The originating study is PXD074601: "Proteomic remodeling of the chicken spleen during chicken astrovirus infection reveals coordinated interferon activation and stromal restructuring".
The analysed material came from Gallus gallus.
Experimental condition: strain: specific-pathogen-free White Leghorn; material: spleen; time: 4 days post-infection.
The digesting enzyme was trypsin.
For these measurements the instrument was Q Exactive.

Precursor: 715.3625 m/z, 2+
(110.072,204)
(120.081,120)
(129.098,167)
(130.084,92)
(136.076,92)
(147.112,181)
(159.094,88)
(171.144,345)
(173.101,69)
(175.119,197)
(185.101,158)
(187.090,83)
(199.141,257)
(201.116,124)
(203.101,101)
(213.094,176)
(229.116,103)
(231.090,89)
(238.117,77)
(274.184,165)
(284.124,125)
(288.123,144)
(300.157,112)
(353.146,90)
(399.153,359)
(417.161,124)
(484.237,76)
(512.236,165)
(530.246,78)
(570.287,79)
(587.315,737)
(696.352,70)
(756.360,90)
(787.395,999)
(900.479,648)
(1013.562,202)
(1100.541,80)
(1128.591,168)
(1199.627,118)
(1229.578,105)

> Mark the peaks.
175.119: y1; 587.315: y5; 787.395: y7; 900.479: y8; 1013.562: y9; 1128.591: y10; 1199.627: y11; 417.161: b4; 530.246: b5; 570.287: y5-NH3; 284.124: b3-H2O; 399.153: b4-H2O; 512.236: b5-H2O; 696.352: b7-H2O; 203.101: a2; 300.157: internal ADL

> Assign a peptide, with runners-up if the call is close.
1. ETADLLAEPSEVR - very strong, 99%